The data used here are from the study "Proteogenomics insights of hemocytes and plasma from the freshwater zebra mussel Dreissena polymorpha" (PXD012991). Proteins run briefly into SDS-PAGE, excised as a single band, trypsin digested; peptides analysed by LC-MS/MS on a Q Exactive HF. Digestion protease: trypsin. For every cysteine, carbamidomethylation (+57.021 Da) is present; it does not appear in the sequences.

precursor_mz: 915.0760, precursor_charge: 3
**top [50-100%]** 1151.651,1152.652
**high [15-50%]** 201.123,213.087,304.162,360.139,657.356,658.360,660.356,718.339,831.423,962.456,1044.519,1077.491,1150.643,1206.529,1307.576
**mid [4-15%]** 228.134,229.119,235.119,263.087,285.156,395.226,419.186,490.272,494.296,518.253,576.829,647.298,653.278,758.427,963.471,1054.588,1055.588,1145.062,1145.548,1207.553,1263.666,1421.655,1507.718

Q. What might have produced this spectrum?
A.
1) IAPHAPSEGDNM[Oxidation]SITEDMIAEVDER	firm, 99%

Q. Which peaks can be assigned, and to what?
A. y2 at 304.162, y3 at 419.186, b5 at 490.272, y4 at 518.253, y5 at 647.298, b13-H2O++ at 653.278, y6 at 718.339, y7 at 831.423, y8 at 962.456, y9 at 1077.491, y10 at 1206.529, y11 at 1307.576, y13 at 1507.718

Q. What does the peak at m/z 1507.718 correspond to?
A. The identity of the m/z 1507.718 peak is y13: the last 13 residues (SITEDMIAEVDER), charge 1+.

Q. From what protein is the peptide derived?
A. Ankyrin (DPMN_032705, A0A9D4RI74), residues 666 to 690.

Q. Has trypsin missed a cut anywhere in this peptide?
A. None were missed.

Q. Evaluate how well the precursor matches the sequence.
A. The calculated value is m/z 915.0777, and the resulting error is -1.9 ppm.